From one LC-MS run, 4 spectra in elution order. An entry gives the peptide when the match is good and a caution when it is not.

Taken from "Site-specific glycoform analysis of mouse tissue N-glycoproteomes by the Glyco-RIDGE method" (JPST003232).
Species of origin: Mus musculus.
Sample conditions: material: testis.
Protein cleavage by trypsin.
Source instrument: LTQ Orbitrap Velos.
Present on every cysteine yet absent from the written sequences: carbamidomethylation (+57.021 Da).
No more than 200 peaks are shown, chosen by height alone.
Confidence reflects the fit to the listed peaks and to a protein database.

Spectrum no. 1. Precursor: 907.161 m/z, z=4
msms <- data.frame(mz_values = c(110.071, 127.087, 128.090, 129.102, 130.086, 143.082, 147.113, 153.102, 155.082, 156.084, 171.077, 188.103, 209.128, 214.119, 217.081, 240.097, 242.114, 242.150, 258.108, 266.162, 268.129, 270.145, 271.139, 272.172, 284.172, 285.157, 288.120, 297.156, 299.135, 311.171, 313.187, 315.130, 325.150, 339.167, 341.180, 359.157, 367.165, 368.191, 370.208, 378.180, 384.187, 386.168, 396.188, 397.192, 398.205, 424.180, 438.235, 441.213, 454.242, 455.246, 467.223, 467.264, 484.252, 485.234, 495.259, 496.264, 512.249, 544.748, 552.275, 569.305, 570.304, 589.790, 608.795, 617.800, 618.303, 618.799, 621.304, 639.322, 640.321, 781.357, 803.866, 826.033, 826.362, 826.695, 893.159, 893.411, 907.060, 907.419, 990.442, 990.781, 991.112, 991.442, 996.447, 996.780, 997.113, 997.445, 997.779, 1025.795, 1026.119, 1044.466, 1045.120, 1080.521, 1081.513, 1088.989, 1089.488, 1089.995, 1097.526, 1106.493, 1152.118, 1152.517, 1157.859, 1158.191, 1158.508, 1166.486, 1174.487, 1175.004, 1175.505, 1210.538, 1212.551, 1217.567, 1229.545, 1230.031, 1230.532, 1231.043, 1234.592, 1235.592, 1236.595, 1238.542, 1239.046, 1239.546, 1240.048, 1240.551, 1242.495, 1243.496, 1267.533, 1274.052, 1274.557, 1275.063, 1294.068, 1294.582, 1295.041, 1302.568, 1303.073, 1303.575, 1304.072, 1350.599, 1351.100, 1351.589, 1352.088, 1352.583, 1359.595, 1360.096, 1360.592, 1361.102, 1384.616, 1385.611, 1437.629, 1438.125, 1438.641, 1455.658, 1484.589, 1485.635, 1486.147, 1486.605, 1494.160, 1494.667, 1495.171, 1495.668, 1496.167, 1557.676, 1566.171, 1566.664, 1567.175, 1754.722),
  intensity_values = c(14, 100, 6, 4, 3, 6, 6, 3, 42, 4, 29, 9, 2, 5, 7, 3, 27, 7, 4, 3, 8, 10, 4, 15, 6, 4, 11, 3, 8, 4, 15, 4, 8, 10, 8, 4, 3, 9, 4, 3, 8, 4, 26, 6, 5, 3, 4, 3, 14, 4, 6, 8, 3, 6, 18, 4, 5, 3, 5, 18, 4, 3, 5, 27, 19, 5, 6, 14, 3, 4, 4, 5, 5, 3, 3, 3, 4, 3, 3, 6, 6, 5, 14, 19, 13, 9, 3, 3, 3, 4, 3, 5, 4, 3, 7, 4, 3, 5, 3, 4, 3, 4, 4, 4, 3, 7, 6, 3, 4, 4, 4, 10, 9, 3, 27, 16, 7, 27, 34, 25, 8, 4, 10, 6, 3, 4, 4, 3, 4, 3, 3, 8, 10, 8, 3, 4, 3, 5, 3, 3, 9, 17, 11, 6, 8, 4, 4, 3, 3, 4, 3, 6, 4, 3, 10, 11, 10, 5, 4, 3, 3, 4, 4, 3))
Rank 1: GPP(ox)GAVGSP(ox)GVNGAP(ox)GEAGRDGNP(ox)GSDGPP(ox)GRDGQP(ox)GHK
ID confidence: 65%
Close rivals: GP(ox)PGAVGSP(ox)GVNGAP(ox)GEAGRDGNP(ox)GSDGPP(ox)GRDGQP(ox)GHK, 5%; something else, 30%
Peaks accounted for (best match):
y1 147.113
y2 284.172
y4 454.242
y10 1080.521
y12 1234.592
y12²⁺ 617.800
y16²⁺ 803.866
y22²⁺ 1088.989
y25²⁺ 1238.542
y25³⁺ 826.033
y26²⁺ 1274.052
y27²⁺ 1302.568
y28²⁺ 1359.595
y30²⁺ 1437.629
y33²⁺ 1566.171
y33³⁺ 1044.466
y37³⁺ 1157.859
b2 155.082
b3 268.129
b4 325.150
b5 396.188
b6 495.259
b7 552.275
b33²⁺ 1494.160
b33³⁺ 996.447
y1-H2O 129.102
y1-NH3 130.086
y2-H2O 266.162
y8-NH3 893.411
y12-NH3 1217.567
y12-H2O²⁺ 608.795
y25-H2O²⁺ 1229.545
y25-NH3²⁺ 1230.031
y27-NH3²⁺ 1294.068
y28-H2O²⁺ 1350.599
y33-NH3²⁺ 1557.676
b5-H2O 378.180
b8-H2O 621.304
b33-NH3²⁺ 1485.635
a2 127.087
a4 297.156
a5 368.191
a6 467.264
internal-P(ox)G-CO 143.082
internal-P(ox)G 171.077
internal-VN 214.119
internal-GSP(ox)-H2O 240.097
internal-QP(ox) 242.114
internal-GSP(ox) 258.108
internal-P(ox)GV 270.145
internal-GVN 271.139
internal-GAVG 285.157
internal-GQP(ox) 299.135
internal-GSP(ox)G 315.130
internal-PP(ox)GA 339.167
internal-P(ox)GAV 341.180
internal-P(ox)GVN 384.187
internal-P(ox)GAVG 398.205
internal-PP(ox)GAV 438.235
internal-P(ox)GAVGS 485.234
internal-P(ox)GVNGA 512.249
imm H 110.071
a2 M+1 128.090
b2 M+1 156.084
b5 M+1 397.192
y4 M+1 455.246
b6 M+1 496.264
y12²⁺ M+1 618.303
y12²⁺ M+2 618.799
y25³⁺ M+1 826.362
y25³⁺ M+2 826.695
b33³⁺ M+1 996.780
b33³⁺ M+2 997.113
b33³⁺ M+3 997.445
y22²⁺ M+1 1089.488
y22²⁺ M+2 1089.995
y37³⁺ M+1 1158.191
y25-NH3²⁺ M+1 1230.532
y25-NH3²⁺ M+2 1231.043
y12 M+1 1235.592
y12 M+2 1236.595
y25²⁺ M+1 1239.046
y25²⁺ M+2 1239.546
y25²⁺ M+3 1240.048
y26²⁺ M+1 1274.557
y26²⁺ M+2 1275.063
y27²⁺ M+1 1303.073
y27²⁺ M+2 1303.575
y27²⁺ M+3 1304.072
y28-H2O²⁺ M+1 1351.100
y28²⁺ M+1 1360.096
y28²⁺ M+2 1360.592
y28²⁺ M+3 1361.102
y30²⁺ M+1 1438.125
b33-NH3²⁺ M+1 1486.147
b33²⁺ M+1 1494.667
b33²⁺ M+2 1495.171
b33²⁺ M+3 1495.668
y33²⁺ M+1 1566.664
y33²⁺ M+2 1567.175

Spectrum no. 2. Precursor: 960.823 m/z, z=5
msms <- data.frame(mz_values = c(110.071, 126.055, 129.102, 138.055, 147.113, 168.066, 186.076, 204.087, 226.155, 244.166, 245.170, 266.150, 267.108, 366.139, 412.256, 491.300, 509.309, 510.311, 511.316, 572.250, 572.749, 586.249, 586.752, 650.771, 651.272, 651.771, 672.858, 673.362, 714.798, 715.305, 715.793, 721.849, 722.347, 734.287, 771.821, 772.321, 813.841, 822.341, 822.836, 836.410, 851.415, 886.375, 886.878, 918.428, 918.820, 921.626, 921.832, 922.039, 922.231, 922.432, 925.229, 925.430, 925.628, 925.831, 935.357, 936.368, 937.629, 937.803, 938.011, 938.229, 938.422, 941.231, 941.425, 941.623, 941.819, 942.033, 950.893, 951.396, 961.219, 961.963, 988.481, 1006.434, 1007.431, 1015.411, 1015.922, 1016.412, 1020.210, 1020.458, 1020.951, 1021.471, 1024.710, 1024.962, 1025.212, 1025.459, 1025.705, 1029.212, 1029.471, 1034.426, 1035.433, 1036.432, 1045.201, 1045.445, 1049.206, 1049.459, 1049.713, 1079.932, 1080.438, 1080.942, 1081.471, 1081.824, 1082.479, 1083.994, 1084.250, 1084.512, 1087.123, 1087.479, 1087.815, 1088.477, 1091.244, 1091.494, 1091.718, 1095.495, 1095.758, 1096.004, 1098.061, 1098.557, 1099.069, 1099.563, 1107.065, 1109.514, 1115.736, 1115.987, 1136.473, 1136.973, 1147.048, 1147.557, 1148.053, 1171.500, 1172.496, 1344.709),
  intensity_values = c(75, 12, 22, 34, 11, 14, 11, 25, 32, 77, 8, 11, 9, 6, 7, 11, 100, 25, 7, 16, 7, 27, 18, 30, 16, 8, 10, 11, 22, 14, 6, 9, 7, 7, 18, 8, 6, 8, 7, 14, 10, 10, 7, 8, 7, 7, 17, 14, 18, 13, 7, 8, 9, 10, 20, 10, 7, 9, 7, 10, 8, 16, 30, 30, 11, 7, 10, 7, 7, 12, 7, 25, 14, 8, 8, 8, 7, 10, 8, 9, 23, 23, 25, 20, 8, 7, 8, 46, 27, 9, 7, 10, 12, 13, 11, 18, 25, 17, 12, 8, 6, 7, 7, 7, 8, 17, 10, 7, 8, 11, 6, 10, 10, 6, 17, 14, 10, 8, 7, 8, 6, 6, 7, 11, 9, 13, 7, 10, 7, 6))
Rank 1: SSRNCESNVHEQNTQEEEIHPCERPKT(ph)PCERPIT(ph)PPAPK selected as M+1
ID confidence: 99%
Peaks accounted for:
y1 147.113
y2 244.166
y4 412.256
y5 509.309
y12²⁺ 721.849
b6 734.287
b8 935.357
b9 1034.426
b10 1171.500
b10²⁺ 586.249
b11²⁺ 650.771
b12²⁺ 714.798
b13²⁺ 771.821
b14²⁺ 822.341
b15²⁺ 886.375
b16²⁺ 950.893
b17²⁺ 1015.411
b18²⁺ 1079.932
b19²⁺ 1136.473
y1-H2O 129.102
y2-H2O 226.155
y12-H3PO4 1344.709
y12-H3PO4²⁺ 672.858
y19-H3PO4²⁺ 1147.048
b14-NH3²⁺ 813.841
a9 1006.434
internal-PPA 266.150
internal-HE 267.108
imm H 110.071
y2 M+1 245.170
y5 M+1 510.311
y5 M+2 511.316
b10²⁺ M+1 586.752
b11²⁺ M+1 651.272
b11²⁺ M+2 651.771
y12-H3PO4²⁺ M+1 673.362
b12²⁺ M+1 715.305
y12²⁺ M+1 722.347
b13²⁺ M+1 772.321
b14²⁺ M+1 822.836
b15²⁺ M+1 886.878
b8 M+1 936.368
b16²⁺ M+1 951.396
a9 M+1 1007.431
b17²⁺ M+1 1015.922
b9 M+1 1035.433
b9 M+2 1036.432
b18²⁺ M+1 1080.438
b18²⁺ M+2 1080.942
b19²⁺ M+1 1136.973
y19-H3PO4²⁺ M+1 1147.557
y19-H3PO4²⁺ M+2 1148.053
b10 M+1 1172.496

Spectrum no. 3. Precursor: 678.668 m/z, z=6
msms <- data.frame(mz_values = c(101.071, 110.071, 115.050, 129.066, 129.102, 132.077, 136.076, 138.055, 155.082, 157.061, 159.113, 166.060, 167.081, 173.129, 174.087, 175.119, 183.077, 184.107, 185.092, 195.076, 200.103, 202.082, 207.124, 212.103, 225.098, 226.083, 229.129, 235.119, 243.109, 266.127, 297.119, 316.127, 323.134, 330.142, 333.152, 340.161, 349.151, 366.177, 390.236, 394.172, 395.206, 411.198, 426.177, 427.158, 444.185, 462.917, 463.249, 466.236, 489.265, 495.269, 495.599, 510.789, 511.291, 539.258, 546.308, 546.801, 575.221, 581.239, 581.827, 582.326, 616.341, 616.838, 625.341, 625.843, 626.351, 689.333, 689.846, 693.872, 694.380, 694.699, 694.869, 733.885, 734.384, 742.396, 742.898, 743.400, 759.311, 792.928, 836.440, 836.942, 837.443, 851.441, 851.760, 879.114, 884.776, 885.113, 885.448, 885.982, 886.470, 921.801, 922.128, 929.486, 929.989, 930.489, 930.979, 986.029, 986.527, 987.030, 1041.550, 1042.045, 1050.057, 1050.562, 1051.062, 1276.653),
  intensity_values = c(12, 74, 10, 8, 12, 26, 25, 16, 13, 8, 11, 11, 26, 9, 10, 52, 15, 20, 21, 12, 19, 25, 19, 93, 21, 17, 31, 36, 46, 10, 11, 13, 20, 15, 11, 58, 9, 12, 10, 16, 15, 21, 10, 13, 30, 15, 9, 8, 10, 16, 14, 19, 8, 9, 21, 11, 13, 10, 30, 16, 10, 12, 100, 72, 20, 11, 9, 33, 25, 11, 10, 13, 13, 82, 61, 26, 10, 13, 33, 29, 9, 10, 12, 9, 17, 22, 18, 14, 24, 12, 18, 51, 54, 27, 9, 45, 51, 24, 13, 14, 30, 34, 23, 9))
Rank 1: NSNQMTTVPNQAQTGGNSHQLSVSTPHSAAGPSPHTLRR selected as M+1
ID confidence: 95%
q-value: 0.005
Peaks accounted for:
y1 175.119
y6²⁺ 390.236
y9²⁺ 510.789
y10²⁺ 546.308
y11²⁺ 581.827
y12²⁺ 625.341
y13²⁺ 693.872
y13³⁺ 462.917
y14²⁺ 742.396
y14³⁺ 495.269
y15²⁺ 792.928
y16²⁺ 836.440
y17²⁺ 885.982
y18²⁺ 929.486
y19²⁺ 986.029
y20²⁺ 1050.057
y26³⁺ 884.776
b2 202.082
b3 316.127
b4 444.185
b5 575.221
y12-H2O²⁺ 616.341
y12-NH3²⁺ 616.838
y14-NH3²⁺ 733.885
y20-NH3²⁺ 1041.550
b4-H2O 426.177
b4-NH3 427.158
b7-H2O 759.311
a2 174.087
internal-GG 115.050
internal-AG 129.066
internal-GP 155.082
internal-PS-H2O 167.081
internal-PN-CO 184.107
internal-PS 185.092
internal-QA 200.103
internal-PH-CO 207.124
internal-PN 212.103
internal-SH 225.098
internal-PH 235.119
internal-NQ 243.109
internal-HQ 266.127
internal-SNQ 330.142
internal-PNQ 340.161
internal-PNQA 411.198
internal-PNQAQ 539.258
imm Q 101.071
imm H 110.071
y13³⁺ M+1 463.249
y14³⁺ M+1 495.599
y9²⁺ M+1 511.291
y11²⁺ M+1 582.326
y12²⁺ M+1 625.843
y14-NH3²⁺ M+1 734.384
y14²⁺ M+1 742.898
y14²⁺ M+2 743.400
y16²⁺ M+1 836.942
y16²⁺ M+2 837.443
y26³⁺ M+1 885.113
y26³⁺ M+2 885.448
y18²⁺ M+1 929.989
y18²⁺ M+2 930.489
y19²⁺ M+1 986.527
y19²⁺ M+2 987.030
y20-NH3²⁺ M+1 1042.045
y20²⁺ M+1 1050.562
y20²⁺ M+2 1051.062

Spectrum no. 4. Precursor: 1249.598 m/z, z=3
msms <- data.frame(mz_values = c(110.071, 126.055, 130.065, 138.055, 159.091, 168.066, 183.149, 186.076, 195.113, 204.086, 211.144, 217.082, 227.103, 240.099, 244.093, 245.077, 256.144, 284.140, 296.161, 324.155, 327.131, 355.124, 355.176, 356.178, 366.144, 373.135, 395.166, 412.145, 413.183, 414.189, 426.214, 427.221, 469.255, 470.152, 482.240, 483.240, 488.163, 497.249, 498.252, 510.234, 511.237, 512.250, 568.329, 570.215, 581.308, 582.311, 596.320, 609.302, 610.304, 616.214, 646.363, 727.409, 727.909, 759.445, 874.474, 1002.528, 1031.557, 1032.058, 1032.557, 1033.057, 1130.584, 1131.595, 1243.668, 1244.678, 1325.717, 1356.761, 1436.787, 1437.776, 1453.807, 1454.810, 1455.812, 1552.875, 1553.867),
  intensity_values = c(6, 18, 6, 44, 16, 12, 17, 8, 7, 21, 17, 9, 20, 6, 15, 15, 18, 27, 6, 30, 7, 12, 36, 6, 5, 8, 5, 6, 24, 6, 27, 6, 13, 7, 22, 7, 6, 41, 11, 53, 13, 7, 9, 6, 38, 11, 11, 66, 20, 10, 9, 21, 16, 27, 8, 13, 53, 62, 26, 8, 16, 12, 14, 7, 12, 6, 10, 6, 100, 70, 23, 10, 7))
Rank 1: DEQDGASADAEPWAAAVPPEWVPIIQQDIQSQRK selected as M+1
ID confidence: 90%
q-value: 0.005
Peaks accounted for:
y5 646.363
y6 759.445
y7 874.474
y8 1002.528
y9 1130.584
y10 1243.668
y11 1356.761
y12 1453.807
y12²⁺ 727.409
y13 1552.875
y17²⁺ 1031.557
b2 245.077
b3 373.135
b4 488.163
b6 616.214
y12-NH3 1436.787
b3-H2O 355.124
b4-H2O 470.152
a2 217.082
internal-DGA 244.093
internal-PPE 324.155
internal-PWA 355.176
internal-EPW 413.183
internal-PWAA 426.214
internal-PWAAA 497.249
internal-PPEW 510.234
internal-PEWV 512.250
internal-PWAAAV 596.320
internal-PPEWV 609.302
imm W 159.091
internal-PWA M+1 356.178
internal-EPW M+1 414.189
internal-PWAA M+1 427.221
internal-PWAAA M+1 498.252
internal-PPEW M+1 511.237
internal-PPEWV M+1 610.304
y12²⁺ M+1 727.909
y17²⁺ M+1 1032.058
y17²⁺ M+2 1032.557
y17²⁺ M+3 1033.057
y9 M+1 1131.595
y10 M+1 1244.678
y12 M+1 1454.810
y12 M+2 1455.812
y13 M+1 1553.867